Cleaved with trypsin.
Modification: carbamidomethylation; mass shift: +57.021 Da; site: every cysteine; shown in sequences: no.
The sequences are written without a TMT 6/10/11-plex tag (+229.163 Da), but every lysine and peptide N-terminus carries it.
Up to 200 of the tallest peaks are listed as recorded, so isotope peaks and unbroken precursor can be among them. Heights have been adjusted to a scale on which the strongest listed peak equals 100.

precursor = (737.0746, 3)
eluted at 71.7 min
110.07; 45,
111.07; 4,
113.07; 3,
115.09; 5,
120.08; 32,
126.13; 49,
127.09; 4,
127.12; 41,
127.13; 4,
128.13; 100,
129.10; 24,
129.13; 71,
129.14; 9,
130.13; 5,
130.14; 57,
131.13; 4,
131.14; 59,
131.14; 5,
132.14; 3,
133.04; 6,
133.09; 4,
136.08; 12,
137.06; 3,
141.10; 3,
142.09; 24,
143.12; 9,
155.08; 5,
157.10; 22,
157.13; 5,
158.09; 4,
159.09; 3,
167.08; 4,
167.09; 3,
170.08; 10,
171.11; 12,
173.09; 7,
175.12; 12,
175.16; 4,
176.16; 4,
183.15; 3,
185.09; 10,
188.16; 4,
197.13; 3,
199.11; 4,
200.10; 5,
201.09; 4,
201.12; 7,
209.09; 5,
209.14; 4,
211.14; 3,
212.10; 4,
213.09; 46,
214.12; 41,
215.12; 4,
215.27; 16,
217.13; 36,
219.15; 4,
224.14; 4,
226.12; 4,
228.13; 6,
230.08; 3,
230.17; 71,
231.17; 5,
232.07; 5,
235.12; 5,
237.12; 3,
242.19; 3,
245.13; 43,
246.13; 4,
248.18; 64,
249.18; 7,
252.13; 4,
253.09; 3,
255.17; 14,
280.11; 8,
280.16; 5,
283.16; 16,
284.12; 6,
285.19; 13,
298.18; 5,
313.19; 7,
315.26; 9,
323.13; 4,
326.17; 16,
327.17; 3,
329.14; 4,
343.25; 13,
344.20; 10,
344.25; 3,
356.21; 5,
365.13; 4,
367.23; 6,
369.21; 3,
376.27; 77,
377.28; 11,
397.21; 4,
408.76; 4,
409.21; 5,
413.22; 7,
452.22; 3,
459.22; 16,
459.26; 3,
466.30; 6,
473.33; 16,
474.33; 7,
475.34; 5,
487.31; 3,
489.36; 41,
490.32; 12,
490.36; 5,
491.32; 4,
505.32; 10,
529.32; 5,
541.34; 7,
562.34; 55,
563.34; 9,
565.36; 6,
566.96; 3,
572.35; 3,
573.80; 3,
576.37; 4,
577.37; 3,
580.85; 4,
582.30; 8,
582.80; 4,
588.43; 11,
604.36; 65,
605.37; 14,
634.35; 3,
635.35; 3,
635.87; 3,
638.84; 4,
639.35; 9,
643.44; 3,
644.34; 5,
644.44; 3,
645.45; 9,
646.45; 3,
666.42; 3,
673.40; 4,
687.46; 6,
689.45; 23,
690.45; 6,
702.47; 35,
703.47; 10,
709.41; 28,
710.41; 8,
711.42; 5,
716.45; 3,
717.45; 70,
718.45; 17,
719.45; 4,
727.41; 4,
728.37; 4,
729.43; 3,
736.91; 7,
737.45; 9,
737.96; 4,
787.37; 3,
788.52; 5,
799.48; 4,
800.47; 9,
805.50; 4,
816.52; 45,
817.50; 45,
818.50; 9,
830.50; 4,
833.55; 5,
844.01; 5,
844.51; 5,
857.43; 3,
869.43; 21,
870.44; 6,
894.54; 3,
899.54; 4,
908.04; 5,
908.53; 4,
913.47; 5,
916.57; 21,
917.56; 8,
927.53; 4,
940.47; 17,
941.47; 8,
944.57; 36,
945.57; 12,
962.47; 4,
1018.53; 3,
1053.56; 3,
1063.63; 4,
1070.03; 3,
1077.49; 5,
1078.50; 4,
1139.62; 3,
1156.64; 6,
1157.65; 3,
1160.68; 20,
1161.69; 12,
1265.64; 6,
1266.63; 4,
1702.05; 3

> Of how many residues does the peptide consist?
Residue count: 15.

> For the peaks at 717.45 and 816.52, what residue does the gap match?
The match is valine (V): gap 99.07, residue mass 99.07.

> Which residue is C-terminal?
Lysine [K].

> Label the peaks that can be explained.
376.27: y1; 505.32: y2; 562.34: y3; 709.41: y4; 869.43: y5; 940.47: y6; 1053.56: y7; 1265.64: y9; 343.25: b1; 490.32: b2; 604.36: b3; 717.45: b4; 816.52: b5; 944.57: b6; 487.31: y2-H2O; 799.48: b5-NH3; 1139.62: b8-NH3; 315.26: a1; 576.37: a3; 689.45: a4; 788.52: a5; 326.17: internal PDI; 365.13: internal CFG; 397.21: internal PDIA; 120.08: Imm-F; 133.04: Imm-C(cam); 230.17: cleaved tag; 126.13: reporter ion; 127.12: reporter ion; 127.13: reporter ion; 128.13: reporter ion; 129.13: reporter ion; 129.14: reporter ion; 130.13: reporter ion; 130.14: reporter ion; 131.13: reporter ion; 131.14: reporter ion; 131.14: reporter ion; 132.14: reporter ion iso1; 231.17: cleaved tag iso1; 327.17: internal PDI iso1; 344.25: b1 iso1; 377.28: y1 iso1; 491.32: b2 iso1; 563.34: y3 iso1; 605.37: b3 iso1; 690.45: a4 iso1; 710.41: y4 iso1; 711.42: y4 iso2; 718.45: b4 iso1; 719.45: b4 iso2; 870.44: y5 iso1; 941.47: y6 iso1; 945.57: b6 iso1; 1266.63: y9 iso1

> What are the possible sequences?
LFNLVQPDIACFGEK (very high, 99%)

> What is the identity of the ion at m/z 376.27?
Ion y1 is the peak at m/z 376.27: the last residue (K), charge 1+.

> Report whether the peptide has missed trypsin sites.
No missed sites.